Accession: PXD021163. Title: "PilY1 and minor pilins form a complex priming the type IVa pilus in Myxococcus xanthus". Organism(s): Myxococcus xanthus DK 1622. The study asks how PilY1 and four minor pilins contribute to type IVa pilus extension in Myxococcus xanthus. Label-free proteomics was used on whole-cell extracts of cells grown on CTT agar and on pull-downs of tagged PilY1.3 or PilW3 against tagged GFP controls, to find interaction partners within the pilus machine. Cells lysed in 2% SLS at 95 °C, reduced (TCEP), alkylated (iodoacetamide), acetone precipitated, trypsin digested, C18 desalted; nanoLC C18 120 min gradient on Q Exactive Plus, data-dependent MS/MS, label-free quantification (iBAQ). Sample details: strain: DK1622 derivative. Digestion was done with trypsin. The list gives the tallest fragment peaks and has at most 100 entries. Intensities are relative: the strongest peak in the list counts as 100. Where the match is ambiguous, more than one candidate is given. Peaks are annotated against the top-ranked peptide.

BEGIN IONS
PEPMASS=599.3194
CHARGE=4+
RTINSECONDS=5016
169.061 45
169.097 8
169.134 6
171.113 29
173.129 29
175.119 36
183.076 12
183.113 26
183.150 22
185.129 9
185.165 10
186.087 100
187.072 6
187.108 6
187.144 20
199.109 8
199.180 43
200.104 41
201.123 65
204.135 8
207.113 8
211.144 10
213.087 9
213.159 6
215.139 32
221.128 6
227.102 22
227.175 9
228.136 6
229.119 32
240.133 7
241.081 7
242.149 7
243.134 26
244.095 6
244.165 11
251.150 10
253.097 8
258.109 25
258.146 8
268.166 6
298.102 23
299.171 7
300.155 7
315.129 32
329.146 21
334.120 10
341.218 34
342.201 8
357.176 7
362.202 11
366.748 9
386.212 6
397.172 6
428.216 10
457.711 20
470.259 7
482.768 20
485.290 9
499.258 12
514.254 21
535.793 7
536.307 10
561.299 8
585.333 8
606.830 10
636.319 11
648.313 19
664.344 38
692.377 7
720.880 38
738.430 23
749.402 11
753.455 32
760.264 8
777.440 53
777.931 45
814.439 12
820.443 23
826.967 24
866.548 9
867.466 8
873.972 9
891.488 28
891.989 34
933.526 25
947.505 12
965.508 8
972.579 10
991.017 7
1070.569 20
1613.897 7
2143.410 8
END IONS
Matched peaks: [(362.202, "y(4)"), (499.258, "y(5)"), (636.319, "y(6)"), (749.402, "y(7)"), (820.443, "y(8)"), (933.526, "y(9)"), (1070.569, "y(10)"), (535.793, "y(10)++"), (606.830, "y(12)++"), (664.344, "y(13)++"), (720.880, "y(14)++"), (777.440, "y(15)++"), (826.967, "y(16)++"), (891.488, "y(17)++"), (991.017, "y(19)++"), (186.087, "b(2)"), (315.129, "b(3)"), (201.123, "y(2)-NH3"), (258.146, "y(3)-NH3"), (169.061, "b(2)-NH3"), (298.102, "b(3)-NH3"), (397.172, "b(4)-NH3"), (814.439, "b(16)-H2O++"), (258.109, "int DAA"), (299.171, "int VAQ"), (300.155, "int EVA"), (329.146, "int AQE"), (342.201, "int EVL"), (357.176, "int QEV"), (470.259, "int QEVL"), (891.989, "y(17)++ isotope")]
Possible identities:
1. GQEVAQEVLLDAAHLALHHSGAK [very high]
Elemental formula: C104H168N32O33
Calculated mass: 2393.2452 Da
Error: +1.4 ppm
Explained intensity: 44%
Source protein: Fibronectin-binding protein (MXAN_6301, Q1CYU7)
Residues: 406-428
Precursor neutral mass: 2393.248 Da
Residues the ladder does not order: G1-Q2, A5-Q6, S20-K23